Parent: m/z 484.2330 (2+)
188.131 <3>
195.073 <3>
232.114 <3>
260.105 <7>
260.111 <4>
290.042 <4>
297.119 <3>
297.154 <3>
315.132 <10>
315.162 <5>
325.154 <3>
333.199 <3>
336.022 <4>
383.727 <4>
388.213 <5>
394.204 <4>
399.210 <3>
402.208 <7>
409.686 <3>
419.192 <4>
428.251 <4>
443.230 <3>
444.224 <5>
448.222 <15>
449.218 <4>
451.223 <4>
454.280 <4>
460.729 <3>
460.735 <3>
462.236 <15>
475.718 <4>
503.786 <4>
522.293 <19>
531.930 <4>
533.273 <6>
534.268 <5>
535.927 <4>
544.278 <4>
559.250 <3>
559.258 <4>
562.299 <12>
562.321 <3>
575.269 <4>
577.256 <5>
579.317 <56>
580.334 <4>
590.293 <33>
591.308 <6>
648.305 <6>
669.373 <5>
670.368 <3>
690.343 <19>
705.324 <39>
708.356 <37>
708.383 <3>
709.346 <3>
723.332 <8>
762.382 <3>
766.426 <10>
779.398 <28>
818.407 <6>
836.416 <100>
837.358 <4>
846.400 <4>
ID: MGAEGKFDL (99%)
Precursor mass error: +3.5 ppm
Share of listed intensity explained: 54%
Protein match: E3 ubiquitin-protein ligase HECTD1 (Hectd1, Q69ZR2)
Order not shown by the fragments: F7-L9
Matched peaks:
836.416	y8+
579.317	y5+
708.356	y6+
779.398	y7+
690.343	y6-H2O+
522.293	y4+
462.236	int(EGKF)
448.222	int(GKFD)
315.132	int(GAEG)
260.105	b3+
818.407	y8-H2O+
394.204	y3+
475.718	prec-NH3++
232.114	a3+
762.382	y7-NH3+
409.686	b8-H2O++

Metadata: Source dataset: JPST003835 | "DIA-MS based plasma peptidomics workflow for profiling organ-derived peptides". Material from Mus musculus was analysed. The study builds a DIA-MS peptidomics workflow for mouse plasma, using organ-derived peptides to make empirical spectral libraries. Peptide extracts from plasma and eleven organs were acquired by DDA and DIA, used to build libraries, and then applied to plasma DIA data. Experimental condition: material: plasma; extract: endogenous peptide extract. The spectra come from peptides that were not subjected to protease digestion. The instrument used was timsTOF HT.